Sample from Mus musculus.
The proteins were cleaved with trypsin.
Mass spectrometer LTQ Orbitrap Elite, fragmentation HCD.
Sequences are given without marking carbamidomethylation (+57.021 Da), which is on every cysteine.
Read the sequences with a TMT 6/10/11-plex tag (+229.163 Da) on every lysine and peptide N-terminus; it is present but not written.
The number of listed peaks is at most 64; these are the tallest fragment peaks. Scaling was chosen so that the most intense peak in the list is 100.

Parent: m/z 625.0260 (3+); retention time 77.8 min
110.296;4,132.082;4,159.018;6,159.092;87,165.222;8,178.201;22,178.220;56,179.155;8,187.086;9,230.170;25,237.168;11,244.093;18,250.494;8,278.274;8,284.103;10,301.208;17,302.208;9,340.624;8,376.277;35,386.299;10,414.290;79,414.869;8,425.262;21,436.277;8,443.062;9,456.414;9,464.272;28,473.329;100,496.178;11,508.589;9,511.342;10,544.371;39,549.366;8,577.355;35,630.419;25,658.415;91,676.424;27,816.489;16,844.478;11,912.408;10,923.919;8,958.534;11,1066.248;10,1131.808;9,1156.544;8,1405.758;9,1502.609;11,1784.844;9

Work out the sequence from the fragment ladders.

The 3+ precursor at m/z 625.0260 corresponds to a neutral mass of 1872.056 Da.

Reading the y ions from the C-terminus, with water plus a proton (19.018) as the start:
y1 376.277: +357.259 = K(+229.16)
y2 473.329: +97.052 = P
y3 544.371: +71.042 = A
From the final y ion to the whole peptide (MH+): 1328.69 = a gap (residues unknown)

b ladder (N-terminus first), start = proton (1.007):
b1 301.208: +300.201 = A with the terminal +229.16
b2 414.290: +113.082 = L/I
b3 511.342: +97.052 = P
b4 658.415: +147.073 = F
b5 844.478: +186.063 = W
b6 958.534: +114.056 = N

Across the two ladders, b 958.534 to the complement of y 544.371: 371.17 = a gap (residues unknown)

The steps fix ALPFWN[371.17 Da]APK, where a mass stands for residues that they leave open. Read L as L or I.

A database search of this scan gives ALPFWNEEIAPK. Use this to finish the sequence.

Gap 371.17 -> EEI (371.169)
The peptide's calculated mass is 1872.055 Da.

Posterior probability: 99%
Interpreted peaks:
  376.277 y1
  473.329 y2
  237.168 y2²⁺
  544.371 y3
  301.208 b1
  414.290 b2
  511.342 b3
  658.415 b4
  844.478 b5
  958.534 b6
  386.299 a2
  630.419 a4
  244.093 int NE
  159.092 immonium W
  230.170 cleaved tag